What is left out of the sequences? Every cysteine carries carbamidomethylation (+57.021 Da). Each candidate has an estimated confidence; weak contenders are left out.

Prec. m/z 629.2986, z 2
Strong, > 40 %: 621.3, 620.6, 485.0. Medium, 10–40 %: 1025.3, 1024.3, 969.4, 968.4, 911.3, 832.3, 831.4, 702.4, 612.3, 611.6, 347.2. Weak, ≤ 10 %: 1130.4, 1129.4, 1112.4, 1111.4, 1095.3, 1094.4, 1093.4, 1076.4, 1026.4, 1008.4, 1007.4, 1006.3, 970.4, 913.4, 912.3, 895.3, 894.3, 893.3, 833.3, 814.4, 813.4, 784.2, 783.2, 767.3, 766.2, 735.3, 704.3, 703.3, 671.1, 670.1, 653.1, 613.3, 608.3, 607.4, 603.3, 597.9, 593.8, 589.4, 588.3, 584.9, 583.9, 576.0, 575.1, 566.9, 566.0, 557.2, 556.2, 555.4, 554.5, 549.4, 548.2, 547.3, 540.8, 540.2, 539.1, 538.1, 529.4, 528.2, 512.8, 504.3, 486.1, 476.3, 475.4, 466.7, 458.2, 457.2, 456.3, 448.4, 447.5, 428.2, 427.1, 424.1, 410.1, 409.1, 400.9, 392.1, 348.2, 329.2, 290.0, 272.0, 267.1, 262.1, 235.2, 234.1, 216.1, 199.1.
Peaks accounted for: 234.1 y2, 347.2 y3, 475.4 y4, 588.3 y5, 702.4 y6, 831.4 y7, 968.4 y8, 485.0 y8++, 549.4 y9++, 290.0 b2, 427.1 b3, 556.2 b4, 670.1 b5, 783.2 b6, 911.3 b7, 1024.3 b8, 1111.4 b9, 216.1 y2-H2O, 458.2 y4-NH3, 813.4 y7-H2O, 409.1 b3-H2O, 766.2 b6-NH3, 894.3 b7-NH3, 1007.4 b8-NH3, 1093.4 b9-H2O, 1094.4 b9-NH3, 262.1 a2, 620.6 p-H2O++, 428.2 b3 isotope, 557.2 b4 isotope, 671.1 b5 isotope, 703.3 y6 isotope, 767.3 b6-NH3 isotope, 784.2 b6 isotope, 832.3 y7 isotope, 895.3 b7-NH3 isotope, 912.3 b7 isotope, 969.4 y8 isotope, 1008.4 b8-NH3 isotope, 1025.3 b8 isotope, 1095.3 b9-NH3 isotope, 1112.4 b9 isotope
Matches:
- CEHENLQLSK	99%
Modified residues: only the fixed ones
Precursor error: +0.6 ppm
Share of listed intensity explained: 66%
Bonds covered: 9 of 9
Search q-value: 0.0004
Measured neutral mass: 1256.583 Da
Stretches of unproven order: none

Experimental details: Sample conditions: run type: standard; material: synthetic tryptic peptide pool. These are CID spectra acquired on Orbitrap Fusion ETD. Fragment tolerance: 0.5 m/z. Material: synthetic peptides.